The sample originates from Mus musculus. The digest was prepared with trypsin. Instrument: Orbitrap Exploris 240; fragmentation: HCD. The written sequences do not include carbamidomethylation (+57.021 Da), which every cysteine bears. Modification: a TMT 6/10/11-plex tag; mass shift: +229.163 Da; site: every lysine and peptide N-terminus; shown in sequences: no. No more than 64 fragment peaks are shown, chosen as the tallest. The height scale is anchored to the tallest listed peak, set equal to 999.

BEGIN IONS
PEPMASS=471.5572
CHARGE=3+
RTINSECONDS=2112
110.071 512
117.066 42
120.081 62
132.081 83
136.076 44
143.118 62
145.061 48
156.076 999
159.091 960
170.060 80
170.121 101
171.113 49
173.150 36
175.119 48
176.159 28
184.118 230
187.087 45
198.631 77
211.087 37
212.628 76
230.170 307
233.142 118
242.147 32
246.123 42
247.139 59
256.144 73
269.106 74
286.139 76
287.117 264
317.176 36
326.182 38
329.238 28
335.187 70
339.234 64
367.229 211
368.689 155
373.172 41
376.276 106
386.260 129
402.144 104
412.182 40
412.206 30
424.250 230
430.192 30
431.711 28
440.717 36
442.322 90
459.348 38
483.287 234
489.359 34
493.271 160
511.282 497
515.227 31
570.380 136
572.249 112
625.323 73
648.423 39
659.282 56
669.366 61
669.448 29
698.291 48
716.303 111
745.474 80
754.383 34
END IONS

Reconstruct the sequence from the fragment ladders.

A precursor at m/z 471.5572 with charge 3+ means a neutral mass of 1411.650 Da.

With water plus a proton (19.018) as the starting point, the y ladder from the C-terminus reads:
y1 156.076: +137.058 = H
y2 287.117: +131.041 = M
y3 402.144: +115.027 = D
y4 515.227: +113.083 = L/I
y5 572.249: +57.022 = G
y6 659.282: +87.033 = S
y7 716.303: +57.021 = G
Interval from the last y ion to the full peptide (MH+): 696.35 = an unresolved gap

b ladder, starting at 1.007 for a proton, read from the N-terminus:
b1 367.229: +366.222 = H with the terminal +229.16
b2 424.250: +57.021 = G
b3 511.282: +87.032 = S
b5 754.383: +243.101 = a gap that may be D + Q, or E + N, or G + W (this step gives no order)

Between the cleavages of b 511.282 and y 716.303, by the precursor mass: 186.08 = W

Matched to HGSWGSGLDMH, 1411.651 Da calc. The mass differences alone cannot distinguish L from I.

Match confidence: confident
Peak identities: 110.07 is immonium H, 117.07 is internal GS-CO, 143.12 is internal GL-CO, 145.06 is internal GS, 156.08 is y1, 159.09 is immonium W, 171.11 is internal GL, 184.12 is b1 2+, 212.63 is b2 2+, 230.17 is intact tag, 247.14 is b3-H2O 2+, 256.14 is b3 2+, 269.11 is y2-H2O, 286.14 is internal GLD, 287.12 is y2, 339.23 is a1, 367.23 is b1, 368.69 is b5-H2O 2+, 373.17 is internal SGLD, 402.14 is y3, 412.21 is b6-H2O 2+, 424.25 is b2, 440.72 is b7-H2O 2+, 483.29 is a3, 493.27 is b3-H2O, 511.28 is b3, 515.23 is y4, 572.25 is y5, 659.28 is y6, 698.29 is y7-H2O, 716.30 is y7, 754.38 is b5